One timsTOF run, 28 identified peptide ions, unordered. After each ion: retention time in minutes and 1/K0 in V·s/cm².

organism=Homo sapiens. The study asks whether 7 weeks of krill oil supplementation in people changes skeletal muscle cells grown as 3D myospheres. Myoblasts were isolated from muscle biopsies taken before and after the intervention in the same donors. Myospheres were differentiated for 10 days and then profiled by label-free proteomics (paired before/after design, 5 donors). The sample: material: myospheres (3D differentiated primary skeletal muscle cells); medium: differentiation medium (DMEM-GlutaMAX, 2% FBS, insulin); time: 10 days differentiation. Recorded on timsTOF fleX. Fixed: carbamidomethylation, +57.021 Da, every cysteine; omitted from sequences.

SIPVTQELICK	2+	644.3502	25.8	0.918
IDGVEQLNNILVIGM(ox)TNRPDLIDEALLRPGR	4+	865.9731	40.7	1.037
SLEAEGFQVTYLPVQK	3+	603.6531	33.1	0.869
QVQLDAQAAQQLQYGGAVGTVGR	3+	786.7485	29.2	1.028
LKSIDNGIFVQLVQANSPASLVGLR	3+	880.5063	41.1	0.985
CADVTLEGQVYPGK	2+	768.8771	22.5	0.991
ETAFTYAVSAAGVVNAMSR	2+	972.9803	38.0	1.124
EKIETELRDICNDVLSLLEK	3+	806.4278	42.0	0.912
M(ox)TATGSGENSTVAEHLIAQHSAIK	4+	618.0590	22.0	0.855
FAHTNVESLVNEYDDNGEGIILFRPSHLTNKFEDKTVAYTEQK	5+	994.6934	32.8	1.119
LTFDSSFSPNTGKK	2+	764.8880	21.8	1.008
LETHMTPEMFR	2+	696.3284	23.2	0.954
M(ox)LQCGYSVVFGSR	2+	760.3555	27.5	0.981
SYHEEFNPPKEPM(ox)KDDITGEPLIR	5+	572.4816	22.4	0.875
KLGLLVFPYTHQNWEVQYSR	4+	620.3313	33.0	0.875
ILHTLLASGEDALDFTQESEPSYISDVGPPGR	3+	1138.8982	36.5	1.074
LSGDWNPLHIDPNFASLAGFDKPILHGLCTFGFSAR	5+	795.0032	41.9	1.033
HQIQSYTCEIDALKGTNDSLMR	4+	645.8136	27.0	0.870
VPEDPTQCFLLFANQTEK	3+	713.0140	37.3	0.941
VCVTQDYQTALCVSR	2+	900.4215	25.7	1.080
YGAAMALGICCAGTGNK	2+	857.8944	26.1	1.032
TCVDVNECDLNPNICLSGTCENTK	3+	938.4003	28.0	0.986
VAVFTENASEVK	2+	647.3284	21.0	0.925
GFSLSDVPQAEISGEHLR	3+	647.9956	30.0	0.886
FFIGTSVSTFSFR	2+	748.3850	37.5	0.997
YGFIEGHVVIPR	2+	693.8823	27.4	0.997
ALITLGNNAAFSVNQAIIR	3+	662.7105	36.5	0.929
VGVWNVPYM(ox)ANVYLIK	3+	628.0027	37.3	0.860